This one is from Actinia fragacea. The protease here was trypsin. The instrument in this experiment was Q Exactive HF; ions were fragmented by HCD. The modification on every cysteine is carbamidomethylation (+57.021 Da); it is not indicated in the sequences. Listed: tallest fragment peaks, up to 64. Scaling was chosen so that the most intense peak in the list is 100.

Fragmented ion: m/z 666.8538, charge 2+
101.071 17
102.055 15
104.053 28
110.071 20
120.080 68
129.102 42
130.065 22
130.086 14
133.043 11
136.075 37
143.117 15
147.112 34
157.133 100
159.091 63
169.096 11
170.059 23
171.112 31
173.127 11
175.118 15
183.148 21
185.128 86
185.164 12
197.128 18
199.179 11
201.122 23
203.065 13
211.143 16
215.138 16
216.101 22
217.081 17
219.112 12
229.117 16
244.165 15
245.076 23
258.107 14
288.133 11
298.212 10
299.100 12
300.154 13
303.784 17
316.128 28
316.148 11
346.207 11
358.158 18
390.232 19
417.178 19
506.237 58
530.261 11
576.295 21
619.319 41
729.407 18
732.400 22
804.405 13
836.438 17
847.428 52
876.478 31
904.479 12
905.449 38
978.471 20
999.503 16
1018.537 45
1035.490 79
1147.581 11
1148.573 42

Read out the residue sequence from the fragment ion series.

The precursor m/z of 666.8538 at charge 2+ translates to a neutral mass of 1331.693 Da.

Take water plus a proton (19.018) as the start and read the y series from the C-terminus:
y1 147.112: +128.094 = K
y3 346.207: +199.095 = a mass that would fit A + Q
y4 506.237: +160.030 = C(+57.02)
y5 619.319: +113.082 = L/I
y6 732.400: +113.081 = L/I
y7 847.428: +115.028 = D
y8 978.471: +131.043 = M
y9 1035.490: +57.019 = G
y10 1148.573: +113.083 = L/I
Subtracting the last y ion from MH+: 184.13 = a mass that would fit A + L/I

Here is the b series, read from the N-terminus and starting from a proton (1.007):
b2 185.128: +184.121 = a mass that would fit A + L/I
b3 298.212: +113.084 = L/I

Combined: <gap 184.121>LGMDLLC<gap 199.095>K. These steps give only the mass of each gap. I and L are not distinguished.

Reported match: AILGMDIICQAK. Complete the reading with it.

Gap 184.121 -> AI (184.121)
Gap 199.095 -> QA (199.096)
The peptide's calculated mass is 1331.694 Da.

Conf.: 99%
Labelled peaks:
ion	m/z
imm(Q)	101.071
imm(M)	104.053
y(1)-18	129.102
y(1)-17	130.086
imm(C(cam))	133.043
y(1)	147.112
a(2)	157.133
b(2)	185.128
y(2)-17	201.122
b(3)	298.212
y(3)	346.207
internal-LGMD	417.178
y(4)	506.237
y(5)	619.319
y(6)	732.400
y(7)	847.428
y(8)	978.471
y(9)	1035.490
y(10)	1148.573